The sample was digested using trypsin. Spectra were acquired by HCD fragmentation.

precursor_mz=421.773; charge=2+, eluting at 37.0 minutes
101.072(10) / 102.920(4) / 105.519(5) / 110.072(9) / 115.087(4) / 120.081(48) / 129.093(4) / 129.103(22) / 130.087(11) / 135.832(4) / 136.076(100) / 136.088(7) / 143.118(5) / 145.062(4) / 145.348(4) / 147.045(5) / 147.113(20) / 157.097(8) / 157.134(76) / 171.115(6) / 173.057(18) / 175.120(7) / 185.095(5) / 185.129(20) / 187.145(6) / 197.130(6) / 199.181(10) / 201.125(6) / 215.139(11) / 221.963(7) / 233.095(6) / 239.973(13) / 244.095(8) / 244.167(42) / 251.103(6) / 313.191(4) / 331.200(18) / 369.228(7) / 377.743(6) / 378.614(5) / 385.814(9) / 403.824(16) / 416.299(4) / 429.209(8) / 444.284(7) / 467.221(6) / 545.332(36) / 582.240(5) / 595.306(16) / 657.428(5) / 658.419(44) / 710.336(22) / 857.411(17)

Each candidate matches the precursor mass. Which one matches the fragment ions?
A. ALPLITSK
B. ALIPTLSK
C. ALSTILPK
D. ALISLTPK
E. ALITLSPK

E; ALITLSPK. Matched b and y ion counts: 3 for A, 4 for B, 4 for C, 5 for D and 7 for E.

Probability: 0.99
Identified fragments: 129.103 is y(1)-H2O; 130.087 is y(1)-NH3; 147.113 is y(1); 157.134 is a(2); 185.129 is b(2); 244.167 is y(2); 313.191 is y(3)-H2O; 331.200 is y(3); 377.743 is y(7)-NH3++; 444.284 is y(4); 545.332 is y(5); 658.419 is y(6)